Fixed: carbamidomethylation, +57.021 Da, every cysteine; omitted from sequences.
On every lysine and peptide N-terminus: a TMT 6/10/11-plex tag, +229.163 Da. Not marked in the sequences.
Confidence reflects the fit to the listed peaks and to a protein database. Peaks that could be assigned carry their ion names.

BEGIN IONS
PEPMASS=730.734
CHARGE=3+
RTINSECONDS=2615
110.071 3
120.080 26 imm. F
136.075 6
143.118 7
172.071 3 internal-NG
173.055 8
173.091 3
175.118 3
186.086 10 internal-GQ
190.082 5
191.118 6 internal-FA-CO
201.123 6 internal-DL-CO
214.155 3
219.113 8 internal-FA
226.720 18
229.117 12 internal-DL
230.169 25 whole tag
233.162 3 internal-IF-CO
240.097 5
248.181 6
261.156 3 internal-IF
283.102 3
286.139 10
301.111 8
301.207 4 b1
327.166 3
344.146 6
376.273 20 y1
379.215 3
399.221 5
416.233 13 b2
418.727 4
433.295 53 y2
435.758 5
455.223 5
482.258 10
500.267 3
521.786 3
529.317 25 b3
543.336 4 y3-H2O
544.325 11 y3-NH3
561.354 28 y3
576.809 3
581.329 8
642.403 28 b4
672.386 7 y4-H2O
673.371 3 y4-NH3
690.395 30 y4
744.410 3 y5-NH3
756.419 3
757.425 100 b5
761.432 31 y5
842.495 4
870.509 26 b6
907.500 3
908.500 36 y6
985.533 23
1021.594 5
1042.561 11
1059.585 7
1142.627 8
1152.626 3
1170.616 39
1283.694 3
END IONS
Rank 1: ADLLDINGQIFAEQGK (90%)
Modifications: only the fixed ones
Elemental formula: C92[13C]8H162N22[15N]2O30
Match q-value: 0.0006
Observed mass: 2189.180 Da
Stretches of unproven order: N7-I10

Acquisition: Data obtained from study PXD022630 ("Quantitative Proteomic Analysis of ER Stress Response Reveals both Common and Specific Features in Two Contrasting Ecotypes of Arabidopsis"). Origin (species): Arabidopsis thaliana. Proteins were cut into peptides with trypsin. Recorded with HCD fragmentation (instrument: Q Exactive).